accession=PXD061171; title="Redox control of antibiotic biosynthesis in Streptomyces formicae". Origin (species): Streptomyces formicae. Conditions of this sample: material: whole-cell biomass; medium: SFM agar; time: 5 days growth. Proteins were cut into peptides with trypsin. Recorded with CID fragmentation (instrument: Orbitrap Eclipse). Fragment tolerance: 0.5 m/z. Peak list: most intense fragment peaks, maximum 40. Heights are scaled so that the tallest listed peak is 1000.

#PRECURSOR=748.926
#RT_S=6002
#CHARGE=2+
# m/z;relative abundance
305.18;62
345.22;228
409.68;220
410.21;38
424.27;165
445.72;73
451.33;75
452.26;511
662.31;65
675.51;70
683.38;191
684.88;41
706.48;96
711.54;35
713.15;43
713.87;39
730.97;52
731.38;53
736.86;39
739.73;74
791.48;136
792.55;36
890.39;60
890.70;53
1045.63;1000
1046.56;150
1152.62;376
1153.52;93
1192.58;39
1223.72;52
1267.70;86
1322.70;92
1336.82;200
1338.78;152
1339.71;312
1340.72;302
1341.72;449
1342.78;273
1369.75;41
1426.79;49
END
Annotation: 345.22 is y3 +AVR | 706.48 is y6 +VFD | 1045.63 is y9 +PLE | 452.26 is b1 +[+304.2071]-F | 662.31 is b3 +PL | 791.48 is b4 +E | 890.39 is b5 +V | 1152.62 is b7 +FD | 1223.72 is b8 +A | 1322.70 is b9 +V | 424.27 is a1 | 409.68 is y7-18^2+ or y7-17^2+ | 792.55 is b4 isotope | 1046.56 is y9 isotope | 1153.52 is b7 isotope
Best candidate: [+304.2071]-FPLEVFDAVR
Match probability: 99%
Chemical formula: C65[13C]7H110N14[15N]2O18; Calculated monoisotopic mass: 1495.8360 Da; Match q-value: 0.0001; From protein: Anthraniloyl-CoA monooxygenase (KY5_6122, A0A291QH52); Location: 610-619; Organism: Streptomyces formicae; Order taken from the database: P2-L3, F6-D7